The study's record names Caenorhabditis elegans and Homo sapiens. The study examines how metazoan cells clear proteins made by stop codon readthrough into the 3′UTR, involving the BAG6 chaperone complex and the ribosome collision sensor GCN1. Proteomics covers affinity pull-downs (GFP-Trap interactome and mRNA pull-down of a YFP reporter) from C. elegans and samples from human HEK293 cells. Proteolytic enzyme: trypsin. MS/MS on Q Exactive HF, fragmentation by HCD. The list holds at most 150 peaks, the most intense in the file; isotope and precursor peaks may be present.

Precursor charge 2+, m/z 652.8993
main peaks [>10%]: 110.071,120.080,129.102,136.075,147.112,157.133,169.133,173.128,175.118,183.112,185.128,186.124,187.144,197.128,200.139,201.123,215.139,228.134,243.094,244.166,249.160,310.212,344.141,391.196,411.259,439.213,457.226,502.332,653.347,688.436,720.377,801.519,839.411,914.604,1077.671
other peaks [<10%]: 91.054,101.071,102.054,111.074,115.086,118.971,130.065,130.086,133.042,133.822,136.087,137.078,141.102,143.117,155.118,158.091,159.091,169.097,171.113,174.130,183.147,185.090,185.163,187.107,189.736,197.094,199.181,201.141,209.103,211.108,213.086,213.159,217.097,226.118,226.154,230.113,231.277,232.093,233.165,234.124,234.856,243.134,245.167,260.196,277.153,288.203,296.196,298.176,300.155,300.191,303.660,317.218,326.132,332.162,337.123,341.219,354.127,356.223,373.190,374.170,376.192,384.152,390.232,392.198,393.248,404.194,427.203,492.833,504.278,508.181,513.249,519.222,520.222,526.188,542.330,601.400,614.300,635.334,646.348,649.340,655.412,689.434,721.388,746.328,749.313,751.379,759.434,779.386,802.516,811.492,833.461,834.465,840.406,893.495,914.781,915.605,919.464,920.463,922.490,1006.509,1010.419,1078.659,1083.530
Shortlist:
1) NLYIISVK(+57.02)GIK, probability 0.90
Mods: carbamidomethylation on K8 | Chemical formula: C61H105N15O16 | From protein: Large ribosomal subunit protein uL14 (RPL23, P62829) | Location: 36-46 | Taxon: Homo sapiens | Order not shown by the fragments: N1-L2
Assignments:
a2 200.139
imm Y 136.075
b3 391.196
b2 228.134
y7 801.519
y6 688.436
y8 914.604
y1-H2O 129.102
y1 147.112
y9 1077.671
y4 502.332
y1-NH3 130.086
y7+i 802.516
y8+i 915.605
y3 317.218
b3+i 392.198
y6+i 689.434
b4 504.278
a2+i 201.141
y5 601.400
b2-NH3 211.108
b3-NH3 374.170
imm Y+i 137.078
y3-NH3 300.191
y2 260.196
b3-H2O 373.190